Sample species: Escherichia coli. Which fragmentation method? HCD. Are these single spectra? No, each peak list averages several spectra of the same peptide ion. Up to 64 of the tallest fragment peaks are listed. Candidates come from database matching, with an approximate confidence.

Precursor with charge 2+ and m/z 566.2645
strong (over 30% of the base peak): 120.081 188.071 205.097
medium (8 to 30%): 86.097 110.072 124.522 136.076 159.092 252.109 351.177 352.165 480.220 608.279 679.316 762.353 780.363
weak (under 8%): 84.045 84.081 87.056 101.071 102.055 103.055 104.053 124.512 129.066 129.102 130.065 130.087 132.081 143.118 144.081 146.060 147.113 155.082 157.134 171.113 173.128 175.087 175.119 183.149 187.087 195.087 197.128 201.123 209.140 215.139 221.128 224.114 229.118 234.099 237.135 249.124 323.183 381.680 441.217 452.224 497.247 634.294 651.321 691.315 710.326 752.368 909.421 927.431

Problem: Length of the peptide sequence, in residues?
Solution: 10 residues long.

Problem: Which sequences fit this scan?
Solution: GGHVEQATFW, 99%

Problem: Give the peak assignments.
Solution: 84.045 = imm(E-18), 87.056 = a2, 101.071 = imm(Q), 102.055 = imm(E), 110.072 = imm(H), 120.081 = imm(F), 159.092 = imm(W), 187.087 = y1-18, 195.087 = int GH, 201.123 = int VE-28, 205.097 = y1, 209.140 = int HV-28, 221.128 = int TF-28, 224.114 = a3, 229.118 = int VE, 234.099 = b3-18, 237.135 = int HV, 249.124 = int TF, 252.109 = b3, 323.183 = a4, 351.177 = b4, 352.165 = y2, 381.680 = b8-18(2+), 452.224 = a5, 480.220 = b5, 608.279 = b6, 634.294 = y5-18, 651.321 = a7, 679.316 = b7, 752.368 = a8, 762.353 = b8-18, 780.363 = b8, 909.421 = b9-18, 927.431 = b9

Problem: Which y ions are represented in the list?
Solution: y1 and y2.

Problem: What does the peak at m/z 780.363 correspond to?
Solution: Peak m/z 780.363 -> b8: the first 8 residues (GGHVEQAT), charge 1+.

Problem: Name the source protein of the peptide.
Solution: D-amino acid dehydrogenase (dadA, P0A6J5), residues 342 to 351.

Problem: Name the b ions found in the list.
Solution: b3, b4, b5, b6, b7, b8 and b9.